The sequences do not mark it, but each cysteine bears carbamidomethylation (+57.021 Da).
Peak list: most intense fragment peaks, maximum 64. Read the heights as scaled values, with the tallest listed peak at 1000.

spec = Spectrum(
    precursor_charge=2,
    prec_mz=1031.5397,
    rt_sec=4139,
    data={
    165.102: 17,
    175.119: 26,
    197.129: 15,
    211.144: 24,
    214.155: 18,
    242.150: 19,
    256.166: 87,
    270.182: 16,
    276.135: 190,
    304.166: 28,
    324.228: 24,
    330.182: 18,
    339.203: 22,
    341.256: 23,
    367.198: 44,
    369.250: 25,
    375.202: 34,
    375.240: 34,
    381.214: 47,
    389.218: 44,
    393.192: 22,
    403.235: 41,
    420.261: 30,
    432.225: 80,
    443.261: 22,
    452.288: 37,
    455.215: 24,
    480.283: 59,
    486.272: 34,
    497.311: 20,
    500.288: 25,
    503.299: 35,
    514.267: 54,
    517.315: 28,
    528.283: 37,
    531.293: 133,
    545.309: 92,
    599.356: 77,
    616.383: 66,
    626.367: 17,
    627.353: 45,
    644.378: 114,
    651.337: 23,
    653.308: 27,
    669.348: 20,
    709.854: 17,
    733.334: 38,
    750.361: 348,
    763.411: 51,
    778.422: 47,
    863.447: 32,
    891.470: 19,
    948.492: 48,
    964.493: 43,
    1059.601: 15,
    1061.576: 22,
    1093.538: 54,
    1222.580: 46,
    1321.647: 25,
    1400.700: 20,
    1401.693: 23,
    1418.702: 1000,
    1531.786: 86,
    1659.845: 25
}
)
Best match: VGVFQIPVEETLPPYSMR (0.99)
Mods: none; Calculated monoisotopic mass: 2061.0605 Da; Error: +2.1 ppm; Matched intensity: 78%; Backbone bonds with an ion: 13 of 17; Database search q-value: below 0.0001; Source protein: Signal peptidase I (lepB, A0A6L9JRV7); Position in protein: 210-227; Species: Photorhabdus laumondii; Observed mass: 2061.065 Da; Residues the ladder does not order: V1-V3, P14-Y15, S16-M17
What each peak is:
  175.119 y1
  197.129 int PV
  211.144 int IP
  214.155 int QI-CO
  242.150 int QI
  256.166 b3
  276.135 int FQ
  304.166 int GVF
  339.203 int QIP
  375.202 int VFQ
  375.240 a4
  389.218 int FQI
  393.192 y3
  403.235 b4
  432.225 int GVFQ
  455.215 int PVEE
  486.272 int FQIP
  503.299 a5
  514.267 b5-NH3
  531.293 b5
  616.383 a6
  626.367 b6-H2O
  627.353 b6-NH3
  644.378 b6
  653.308 y5
  669.348 int PVEETL
  709.854 y12(2+)
  733.334 y6-NH3
  750.361 y6
  863.447 y7
  964.493 y8
  1093.538 y9
  1222.580 y10
  1321.647 y11
  1400.700 y12-H2O
  1401.693 y12-H2O+i
  1418.702 y12
  1531.786 y13
  1659.845 y14
Apparently also in the isolation window: HAAQVTGLPAIADDSGLSVDILGGAPGIYSAR, charge 3, m/z 1031.54; its peaks: y7 763.411, b8 778.422, y9 891.470, y10 948.492, b11 1059.601, y11 1061.576

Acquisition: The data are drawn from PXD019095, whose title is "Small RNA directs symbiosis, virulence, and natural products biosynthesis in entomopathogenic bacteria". The origin of the sample is Photorhabdus laumondii. Proteolytic enzyme: trypsin. MS used: Q Exactive.